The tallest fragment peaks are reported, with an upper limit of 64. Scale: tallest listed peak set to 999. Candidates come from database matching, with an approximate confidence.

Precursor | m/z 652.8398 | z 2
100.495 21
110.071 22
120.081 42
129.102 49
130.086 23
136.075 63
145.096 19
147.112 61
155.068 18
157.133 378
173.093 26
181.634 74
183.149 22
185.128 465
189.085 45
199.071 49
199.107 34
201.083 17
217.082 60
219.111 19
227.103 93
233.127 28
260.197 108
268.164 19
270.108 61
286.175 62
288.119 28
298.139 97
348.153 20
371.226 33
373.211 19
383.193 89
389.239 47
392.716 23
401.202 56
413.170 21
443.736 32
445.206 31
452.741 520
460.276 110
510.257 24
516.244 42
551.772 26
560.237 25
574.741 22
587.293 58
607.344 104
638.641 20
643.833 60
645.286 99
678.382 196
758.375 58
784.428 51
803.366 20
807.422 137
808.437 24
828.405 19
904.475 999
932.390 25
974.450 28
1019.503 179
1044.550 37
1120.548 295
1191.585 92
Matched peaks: 147.112 y1 +K, 260.197 y2 +L, 389.239 y3 +E, 460.276 y4 +A, 607.344 y5 +F, 678.382 y6 +A, 807.422 y7 +E, 904.475 y8 +P, 452.741 y8^2, 1019.503 y9 +D, 510.257 y9^2, 1120.548 y10 +T, 1191.585 y11 +A, 185.128 b2 +LA, 286.175 b3 +T, 401.202 b4 +D, 129.102 y1-H2O, 130.086 y1-NH3, 371.226 y3-H2O, 443.736 y8-H2O^2, 551.772 y10-H2O^2, 587.293 y11-H2O^2, 268.164 b3-H2O, 383.193 b4-H2O, 157.133 a2, 643.833 precursor-H2O^2, 145.096 internal-AT-CO, 173.093 internal-AT, 189.085 internal-TD-CO, 199.071 internal-TD-H2O, 199.107 internal-PE-CO, 217.082 internal-TD, 219.111 internal-AF, 227.103 internal-PE, 270.108 internal-ATD-H2O, 288.119 internal-ATD, 298.139 internal-PEA, 348.153 internal-EAF, 445.206 internal-PEAF, 516.244 internal-PEAFA, 645.286 internal-PEAFAE, 120.081 imm. F
Best hit: LATDPEAFAELK (99%)
Molecular formula: C59H93N13O20; Intensity explained: 88%; Backbone bonds with an ion: 11 of 11; Neutral mass: 1303.665 Da; Stretches of unproven order: none

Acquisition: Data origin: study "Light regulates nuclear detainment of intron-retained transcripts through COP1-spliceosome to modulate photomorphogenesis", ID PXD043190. This sample is of Arabidopsis thaliana origin. Sample conditions: genotype: DCS3 overexpression (HA tag); treatment: immunoprecipitation bait DCS3 (HA tag). Enzyme: trypsin. Instrument: Orbitrap Fusion, HCD.